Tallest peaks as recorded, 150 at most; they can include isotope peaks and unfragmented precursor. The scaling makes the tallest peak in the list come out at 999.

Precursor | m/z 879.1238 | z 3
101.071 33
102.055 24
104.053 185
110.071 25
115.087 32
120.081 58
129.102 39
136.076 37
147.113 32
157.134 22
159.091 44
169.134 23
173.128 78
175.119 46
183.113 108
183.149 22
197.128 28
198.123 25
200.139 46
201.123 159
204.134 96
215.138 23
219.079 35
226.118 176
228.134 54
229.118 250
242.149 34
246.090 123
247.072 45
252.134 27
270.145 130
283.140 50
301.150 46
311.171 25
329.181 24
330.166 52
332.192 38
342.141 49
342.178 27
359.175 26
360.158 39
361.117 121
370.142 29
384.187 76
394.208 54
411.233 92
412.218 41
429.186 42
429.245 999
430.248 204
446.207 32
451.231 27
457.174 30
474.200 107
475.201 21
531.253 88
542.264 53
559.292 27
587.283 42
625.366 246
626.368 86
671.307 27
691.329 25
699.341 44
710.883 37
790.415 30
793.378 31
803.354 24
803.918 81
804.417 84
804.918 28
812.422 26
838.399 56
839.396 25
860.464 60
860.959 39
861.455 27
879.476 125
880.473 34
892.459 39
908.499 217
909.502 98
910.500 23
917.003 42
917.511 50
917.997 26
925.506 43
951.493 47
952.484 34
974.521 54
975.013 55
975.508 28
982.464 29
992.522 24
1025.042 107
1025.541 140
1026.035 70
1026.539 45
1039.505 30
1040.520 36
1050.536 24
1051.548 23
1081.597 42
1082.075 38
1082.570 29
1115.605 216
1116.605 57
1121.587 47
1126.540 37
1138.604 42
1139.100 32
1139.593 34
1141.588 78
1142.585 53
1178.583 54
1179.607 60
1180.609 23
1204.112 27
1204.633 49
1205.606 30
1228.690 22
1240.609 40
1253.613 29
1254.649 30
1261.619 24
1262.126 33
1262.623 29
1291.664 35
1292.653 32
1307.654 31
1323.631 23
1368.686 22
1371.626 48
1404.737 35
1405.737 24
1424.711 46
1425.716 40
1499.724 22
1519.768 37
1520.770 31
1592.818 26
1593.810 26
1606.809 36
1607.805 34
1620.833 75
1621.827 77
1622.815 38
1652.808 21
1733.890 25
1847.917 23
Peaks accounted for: 147.11 is y1 | 204.13 is y2 | 332.19 is y3 | 429.25 is y4 | 625.37 is y6 | 908.50 is y8 | 710.88 is y12++ | 803.92 is y14++ | 860.46 is y15++ | 917.00 is y16++ | 974.52 is y17++ | 1025.04 is y18++ | 1138.60 is y20++ | 1204.11 is y21++ | 229.12 is b2 | 360.16 is b3 | 474.20 is b4 | 587.28 is b5 | 803.35 is b7 | 129.10 is y1-H2O | 411.23 is y4-H2O | 412.22 is y4-NH3 | 457.17 is b4-NH3 | 671.31 is b6-NH3 | 201.12 is a2 | 446.21 is a4 | 559.29 is a5 | 169.13 is internal PV-CO | 197.13 is internal PV | 198.12 is internal PQ-CO | 200.14 is internal NL-CO | 215.14 is internal LT | 219.08 is internal DM-CO | 226.12 is internal PQ | 228.13 is internal NL | 242.15 is internal LQ | 246.09 is internal MN | 247.07 is internal DM | 283.14 is internal PQG | 311.17 is internal NLT-H2O | 329.18 is internal NLT | 330.17 is internal LTD | 359.18 is internal MNL | 361.12 is internal DMN | 101.07 is imm Q | 102.06 is imm E | 104.05 is imm M | 159.09 is imm W | 430.25 is y4 iso1 | 475.20 is b4 iso1 | 626.37 is y6 iso1 | 804.42 is y14++ iso1 | 804.92 is y14++ iso2 | 860.96 is y15++ iso1 | 861.46 is y15++ iso2 | 909.50 is y8 iso1 | 910.50 is y8 iso2 | 917.51 is y16++ iso1 | 1025.54 is y18++ iso1 | 1026.04 is y18++ iso2 | 1026.54 is y18++ iso3 | 1139.10 is y20++ iso1 | 1139.59 is y20++ iso2
Potential peptides: {"IDMNLTDLLGELQRDPWPVPQGK": 0.99}
Error: +0.8 ppm
Explained intensity: 58%
Bond coverage: 15 of 22
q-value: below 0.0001
Order taken from the database: I1-D2, G10-E11, L12-D15, P16-W17, P18-V19

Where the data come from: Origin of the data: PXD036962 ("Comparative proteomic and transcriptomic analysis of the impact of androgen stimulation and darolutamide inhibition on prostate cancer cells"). Origin (species): Homo sapiens. Experimental condition: strain: VCaP; material: prostate cancer cell line. Protease for the digest: trypsin. Acquisition details: instrument Q Exactive Plus, fragmentation HCD.